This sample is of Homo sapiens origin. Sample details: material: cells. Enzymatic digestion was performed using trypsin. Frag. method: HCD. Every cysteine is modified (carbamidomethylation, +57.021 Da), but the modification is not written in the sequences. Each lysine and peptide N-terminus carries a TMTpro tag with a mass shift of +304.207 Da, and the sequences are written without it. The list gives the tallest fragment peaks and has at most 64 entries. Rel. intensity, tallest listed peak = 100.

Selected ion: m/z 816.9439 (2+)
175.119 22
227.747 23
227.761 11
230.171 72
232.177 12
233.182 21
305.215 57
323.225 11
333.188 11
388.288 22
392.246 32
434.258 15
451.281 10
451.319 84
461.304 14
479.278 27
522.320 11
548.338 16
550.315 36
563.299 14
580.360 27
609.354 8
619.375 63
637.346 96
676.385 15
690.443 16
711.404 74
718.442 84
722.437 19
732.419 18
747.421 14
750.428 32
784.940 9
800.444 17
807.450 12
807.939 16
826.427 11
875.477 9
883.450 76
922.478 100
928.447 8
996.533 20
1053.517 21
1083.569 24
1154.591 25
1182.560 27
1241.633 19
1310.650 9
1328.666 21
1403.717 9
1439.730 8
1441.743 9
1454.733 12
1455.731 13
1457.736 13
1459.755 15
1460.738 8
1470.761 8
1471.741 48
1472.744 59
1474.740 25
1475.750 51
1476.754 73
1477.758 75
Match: SSASIGDMEK
Confidence in the match: high, 99%
Elemental formula: C56[13C]14H119N13[15N]4O24S | Monoisotopic mass: 1631.8686 Da | Precursor error: +2.9 ppm | Matched intensity: 47% | Bond coverage: 9 of 9 | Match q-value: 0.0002 | Protein match: Histone-lysine N-methyltransferase, H3 lysine-36 specific (NSD1, Q96L73) | Protein's organism: Homo sapiens | Order not fixed by the main ion series: none
Fragment matches: 451.319 y1, 580.360 y2, 711.404 y3, 826.427 y4, 883.450 y5, 996.533 y6, 1083.569 y7, 1241.633 y9, 392.246 b1, 479.278 b2, 550.315 b3, 637.346 b4, 750.428 b5, 807.450 b6, 922.478 b7, 1053.517 b8, 1182.560 b9, 732.419 b5-H2O, 451.281 a2, 522.320 a3, 609.354 a4, 722.437 a5, 807.939 precursor-H2O 2+, 305.215 whole tag